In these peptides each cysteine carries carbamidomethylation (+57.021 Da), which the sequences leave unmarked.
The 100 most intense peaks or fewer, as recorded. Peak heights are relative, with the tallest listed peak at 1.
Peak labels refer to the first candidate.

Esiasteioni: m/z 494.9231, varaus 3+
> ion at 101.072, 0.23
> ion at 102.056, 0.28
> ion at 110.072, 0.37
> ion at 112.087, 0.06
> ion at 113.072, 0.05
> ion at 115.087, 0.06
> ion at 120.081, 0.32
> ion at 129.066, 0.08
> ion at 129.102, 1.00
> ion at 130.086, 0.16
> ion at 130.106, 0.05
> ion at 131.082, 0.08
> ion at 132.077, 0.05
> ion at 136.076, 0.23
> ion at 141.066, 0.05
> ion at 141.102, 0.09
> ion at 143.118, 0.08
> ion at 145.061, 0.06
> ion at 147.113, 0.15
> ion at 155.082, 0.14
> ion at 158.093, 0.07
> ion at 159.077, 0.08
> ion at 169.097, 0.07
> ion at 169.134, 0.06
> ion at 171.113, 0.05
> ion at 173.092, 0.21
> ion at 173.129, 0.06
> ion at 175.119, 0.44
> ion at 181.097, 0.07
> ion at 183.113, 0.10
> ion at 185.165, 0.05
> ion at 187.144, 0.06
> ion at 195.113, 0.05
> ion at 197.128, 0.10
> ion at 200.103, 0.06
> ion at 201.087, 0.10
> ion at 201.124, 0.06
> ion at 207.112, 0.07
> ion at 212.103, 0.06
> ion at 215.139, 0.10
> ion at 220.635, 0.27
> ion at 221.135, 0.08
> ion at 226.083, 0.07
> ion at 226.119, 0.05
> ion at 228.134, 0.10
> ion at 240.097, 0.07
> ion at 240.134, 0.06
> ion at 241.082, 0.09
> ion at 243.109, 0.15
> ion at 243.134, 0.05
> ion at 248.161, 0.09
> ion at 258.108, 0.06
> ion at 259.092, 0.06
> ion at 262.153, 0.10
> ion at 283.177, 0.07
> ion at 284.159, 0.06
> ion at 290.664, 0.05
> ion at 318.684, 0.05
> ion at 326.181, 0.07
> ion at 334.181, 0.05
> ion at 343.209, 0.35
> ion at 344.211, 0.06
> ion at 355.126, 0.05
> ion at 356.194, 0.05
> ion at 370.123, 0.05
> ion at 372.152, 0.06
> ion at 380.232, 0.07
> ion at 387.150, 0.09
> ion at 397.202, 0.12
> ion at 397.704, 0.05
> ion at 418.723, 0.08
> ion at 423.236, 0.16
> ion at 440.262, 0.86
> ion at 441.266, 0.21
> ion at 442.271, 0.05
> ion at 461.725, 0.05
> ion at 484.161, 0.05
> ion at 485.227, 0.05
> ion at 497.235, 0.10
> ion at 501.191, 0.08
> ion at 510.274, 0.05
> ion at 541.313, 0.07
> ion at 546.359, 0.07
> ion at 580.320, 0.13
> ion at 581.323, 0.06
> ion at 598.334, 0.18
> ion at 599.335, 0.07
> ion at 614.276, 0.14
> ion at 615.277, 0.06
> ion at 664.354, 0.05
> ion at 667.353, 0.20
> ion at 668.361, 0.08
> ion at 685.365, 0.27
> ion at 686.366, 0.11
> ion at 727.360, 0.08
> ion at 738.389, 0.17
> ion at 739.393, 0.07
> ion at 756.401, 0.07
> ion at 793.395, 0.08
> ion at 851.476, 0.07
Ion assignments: 101.072 immonium Q; 102.056 immonium E; 112.087 immonium R-NH3; 158.093 y1-NH3; 175.119 y1; 220.635 y4 2+; 221.135 y4 2+ isotope; 228.134 b2; 262.153 y5-H2O 2+; 290.664 y6-H2O 2+; 326.181 y3-NH3; 334.181 y7-H2O 2+; 343.209 y3; 344.211 y3 isotope; 356.194 b3; 372.152 internal NQE; 387.150 internal QEE; 423.236 y4-NH3; 440.262 y4; 441.266 y4 isotope; 442.271 y4 2nd isotope; 501.191 internal NQEE; 541.313 y5; 580.320 y6-H2O; 581.323 y6-H2O isotope; 598.334 y6; 599.335 y6 isotope; 614.276 b5; 615.277 b5 isotope; 667.353 y7-H2O; 668.361 y7-H2O isotope; 685.365 y7; 686.366 y7 isotope; 727.360 b6; 738.389 y8-H2O; 739.393 y8-H2O isotope; 756.401 y8; 851.476 y9-H2O
Best candidate: INQEELASGTPPAR (very strong)
Formula: C62H103N19O23
Error: +0.0 ppm
Bonds covered: 10 of 13
Species: Homo sapiens
Stretches of unproven order: I1-N2, P12-A13

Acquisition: Sampled organism(s): Homo sapiens. Digested with trypsin. Fragmentation technique: HCD.